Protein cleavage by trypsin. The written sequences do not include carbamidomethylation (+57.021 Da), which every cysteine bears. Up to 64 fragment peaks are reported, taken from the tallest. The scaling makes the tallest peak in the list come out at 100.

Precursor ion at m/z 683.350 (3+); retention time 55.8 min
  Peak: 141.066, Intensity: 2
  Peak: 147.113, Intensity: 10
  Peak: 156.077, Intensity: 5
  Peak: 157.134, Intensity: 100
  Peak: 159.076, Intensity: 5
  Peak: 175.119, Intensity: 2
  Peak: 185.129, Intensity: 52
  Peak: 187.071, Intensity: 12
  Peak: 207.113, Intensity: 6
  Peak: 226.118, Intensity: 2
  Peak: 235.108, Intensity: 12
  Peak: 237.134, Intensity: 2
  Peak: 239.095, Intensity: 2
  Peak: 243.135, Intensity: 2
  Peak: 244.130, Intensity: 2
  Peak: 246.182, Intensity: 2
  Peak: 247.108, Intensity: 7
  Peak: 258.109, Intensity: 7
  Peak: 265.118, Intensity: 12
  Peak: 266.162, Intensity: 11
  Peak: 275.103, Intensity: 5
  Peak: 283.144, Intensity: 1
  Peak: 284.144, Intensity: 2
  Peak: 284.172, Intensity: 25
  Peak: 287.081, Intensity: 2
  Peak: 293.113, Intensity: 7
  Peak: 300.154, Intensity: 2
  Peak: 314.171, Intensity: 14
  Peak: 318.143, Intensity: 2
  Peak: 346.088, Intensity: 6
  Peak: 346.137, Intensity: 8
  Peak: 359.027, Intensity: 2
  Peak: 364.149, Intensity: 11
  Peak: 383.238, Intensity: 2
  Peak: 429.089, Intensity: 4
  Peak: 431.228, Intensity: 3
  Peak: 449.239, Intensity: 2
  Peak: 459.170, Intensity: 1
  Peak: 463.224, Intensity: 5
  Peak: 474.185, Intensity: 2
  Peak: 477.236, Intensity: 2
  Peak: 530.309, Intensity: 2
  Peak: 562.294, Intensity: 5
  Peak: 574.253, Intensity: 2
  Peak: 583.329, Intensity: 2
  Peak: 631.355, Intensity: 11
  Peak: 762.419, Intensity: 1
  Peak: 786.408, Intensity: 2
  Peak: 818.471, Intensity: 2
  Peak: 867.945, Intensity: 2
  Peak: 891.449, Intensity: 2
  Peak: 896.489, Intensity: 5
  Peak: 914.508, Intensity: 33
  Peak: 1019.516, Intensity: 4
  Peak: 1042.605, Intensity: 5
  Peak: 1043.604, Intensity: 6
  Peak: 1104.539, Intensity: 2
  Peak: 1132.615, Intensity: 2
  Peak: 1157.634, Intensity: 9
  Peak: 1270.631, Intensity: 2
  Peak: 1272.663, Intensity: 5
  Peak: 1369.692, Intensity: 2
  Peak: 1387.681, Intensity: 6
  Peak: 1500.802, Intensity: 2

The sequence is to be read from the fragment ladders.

Precursor (3+) at m/z 683.350: neutral mass 2047.028 Da.

From the C-terminus, the y series, with water plus one proton (19.018) as its origin:
y1 147.113: +128.095 = K
y2 284.172: +137.059 = H
y3 383.238: +99.066 = V
y4 530.309: +147.071 = F
y5 631.355: +101.046 = T
y 914.508: +283.153 = a gap of unknown composition
y 1042.605: +128.097 = K
y 1157.634: +115.029 = D
y 1272.663: +115.029 = tentatively D
y 1387.681: +115.018 = D
Remainder from the last y ion to MH+: 660.35 = a gap of unknown composition

b ladder as read from the N-terminus, with a proton (1.007) as the base:
b2 185.129: +184.122 = a gap (could be A + L/I, in either order)
b3 314.171: +129.042 = E
b4 477.236: +163.065 = Y

Joining the ladders at b 477.236 and y 1387.681: 184.13 = a gap (could be A + L/I, in either order)

Partial sequence: <184.122>EY<184.13>D<115.029>DK<283.153>TFVHK.

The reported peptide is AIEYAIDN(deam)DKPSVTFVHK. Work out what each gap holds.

184.122: AI, 184.121 by calculation
184.13: AI, 184.121 by calculation
115.029: N(deam), 115.027 by calculation
283.153: PSV, 283.153 by calculation
Its calculated mass is 2047.026 Da, and the precursor gives 2047.028.

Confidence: very high, 99%
Marked peaks: 147.113 y1, 157.134 a2, 185.129 b2, 207.113 YA-CO internal, 235.108 YA internal, 237.134 VH internal, 243.135 IE internal, 244.130 DK internal, 265.118 EY-CO internal, 266.162 y2-H2O, 275.103 EY-H2O internal, 284.172 y2, 293.113 EY internal, 300.154 AID internal, 314.171 b3, 346.088 DN(deam)D internal, 364.149 EYA internal, 383.238 y3, 449.239 y8-NH3++, 459.170 IDN(deam)D internal, 474.185 DN(deam)DK internal, 477.236 b4, 530.309 y4, 631.355 y5, 786.408 y14++, 867.945 y15++, 896.489 y8-H2O, 914.508 y8, 1042.605 y9, 1043.604 y9 iso1, 1157.634 y10, 1272.663 y11, 1387.681 y12